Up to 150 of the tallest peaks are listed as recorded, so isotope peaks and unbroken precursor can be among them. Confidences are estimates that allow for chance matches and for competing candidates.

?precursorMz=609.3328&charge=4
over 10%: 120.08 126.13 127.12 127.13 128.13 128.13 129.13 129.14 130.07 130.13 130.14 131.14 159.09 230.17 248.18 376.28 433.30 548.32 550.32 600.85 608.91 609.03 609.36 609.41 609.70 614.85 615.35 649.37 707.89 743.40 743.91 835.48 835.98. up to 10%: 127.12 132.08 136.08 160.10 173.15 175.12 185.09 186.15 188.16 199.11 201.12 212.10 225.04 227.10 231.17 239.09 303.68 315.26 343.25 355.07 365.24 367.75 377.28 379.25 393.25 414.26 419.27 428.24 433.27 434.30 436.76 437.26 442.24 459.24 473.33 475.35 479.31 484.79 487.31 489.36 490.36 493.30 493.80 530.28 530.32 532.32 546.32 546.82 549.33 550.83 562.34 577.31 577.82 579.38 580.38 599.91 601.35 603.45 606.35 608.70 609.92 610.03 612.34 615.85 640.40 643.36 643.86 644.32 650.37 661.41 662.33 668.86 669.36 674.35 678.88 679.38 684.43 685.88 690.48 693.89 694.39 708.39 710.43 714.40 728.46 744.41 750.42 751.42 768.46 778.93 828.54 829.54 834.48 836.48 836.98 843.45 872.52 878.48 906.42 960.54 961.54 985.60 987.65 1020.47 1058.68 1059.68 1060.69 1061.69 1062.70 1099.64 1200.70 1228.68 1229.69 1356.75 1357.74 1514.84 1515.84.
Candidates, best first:
1. (+229.16)-RSALQSINEWAAQTTDGK(+229.16) (confidence 99%)
Molecular formula: C99[13C]8H174N28[15N]2O34 | Theoretical neutral mass: 2433.3018 Da | Precursor mass error: +0.1 ppm | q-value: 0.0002 | Protein's organism: Homo sapiens
Ion assignments: 126.13 is tag reporter, 127.12 is tag reporter, 127.12 is tag reporter, 127.13 is tag reporter, 128.13 is tag reporter, 128.13 is tag reporter, 129.13 is tag reporter, 129.14 is tag reporter, 130.13 is tag reporter, 130.14 is tag reporter, 131.14 is tag reporter, 159.09 is immonium W, 160.10 is immonium W iso1, 201.12 is int(SI), 230.17 is cleaved tag, 231.17 is cleaved tag iso1, 376.28 is y1, 377.28 is y1 iso1, 393.25 is b5²⁺, 428.24 is b6-NH3²⁺, 433.30 is y2, 434.30 is y2 iso1, 436.76 is b6²⁺, 437.26 is b6²⁺ iso1, 484.79 is b7-NH3²⁺, 493.30 is b7²⁺, 493.80 is b7²⁺ iso1, 530.32 is y3-H2O, 548.32 is y3, 549.33 is y3 iso1, 550.32 is b8²⁺, 550.83 is b8²⁺ iso1, 614.85 is b9²⁺, 615.35 is b9²⁺ iso1, 615.85 is b9²⁺ iso2, 640.40 is b4-NH3, 649.37 is y4, 650.37 is y4 iso1, 707.89 is b10²⁺, 708.39 is b10²⁺ iso1, 743.40 is b11²⁺, 743.91 is b11²⁺ iso1, 744.41 is b11²⁺ iso2, 750.42 is y5, 751.42 is y5 iso1, 768.46 is b5-NH3, 778.93 is b12²⁺, 872.52 is b6, 878.48 is y6, 985.60 is b7, 1099.64 is b8, 1200.70 is a9, 1228.68 is b9, 1229.69 is b9 iso1

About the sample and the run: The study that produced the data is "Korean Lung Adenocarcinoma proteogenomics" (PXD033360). Species: Homo sapiens. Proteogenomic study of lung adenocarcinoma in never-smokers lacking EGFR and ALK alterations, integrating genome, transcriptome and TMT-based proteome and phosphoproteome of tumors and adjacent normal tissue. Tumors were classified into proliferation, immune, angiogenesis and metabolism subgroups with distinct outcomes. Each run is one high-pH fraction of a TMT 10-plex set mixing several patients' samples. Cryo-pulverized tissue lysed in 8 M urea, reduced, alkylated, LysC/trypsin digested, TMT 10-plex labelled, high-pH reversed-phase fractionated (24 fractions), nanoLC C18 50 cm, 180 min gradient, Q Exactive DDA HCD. Recorded for this sample: material: lung tissue; clinical group: never-smoker lung adenocarcinoma without EGFR or ALK alteration; extract: tryptic peptides, high-pH reversed-phase fraction, global proteome; fraction: 3. The sample was digested using trypsin. Acquisition: HCD on Q Exactive.